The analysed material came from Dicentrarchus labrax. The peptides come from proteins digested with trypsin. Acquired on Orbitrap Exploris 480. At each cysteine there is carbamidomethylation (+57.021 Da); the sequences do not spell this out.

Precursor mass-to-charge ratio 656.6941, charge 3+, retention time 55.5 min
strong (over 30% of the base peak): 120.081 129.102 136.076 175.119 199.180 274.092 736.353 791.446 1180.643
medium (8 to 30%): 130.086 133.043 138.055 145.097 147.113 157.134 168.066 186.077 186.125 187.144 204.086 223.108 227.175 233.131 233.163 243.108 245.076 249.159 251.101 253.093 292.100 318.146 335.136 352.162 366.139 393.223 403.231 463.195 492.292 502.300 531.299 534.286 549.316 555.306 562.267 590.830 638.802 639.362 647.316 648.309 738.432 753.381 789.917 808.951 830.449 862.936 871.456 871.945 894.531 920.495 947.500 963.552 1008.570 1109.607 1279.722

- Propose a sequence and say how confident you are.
  IIYGNQVATNGVVHVIDR - very strong

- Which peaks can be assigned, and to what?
  imm(Y) (136.076); a2 (199.180); y11 (1180.643); y1 (175.119); y5 (639.362); b2 (227.175); y10 (1109.607); y11++ (590.830); y6 (738.432); y3 (403.231); y9 (1008.570); y12 (1279.722); y15++ (789.917); y8 (894.531); y4 (502.300); internal GVVH (393.223); y16++ (871.456); internal YGNQ (463.195); y10++ (555.306); y16-NH3++ (862.936); internal YGN (335.136)

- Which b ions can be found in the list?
  b2.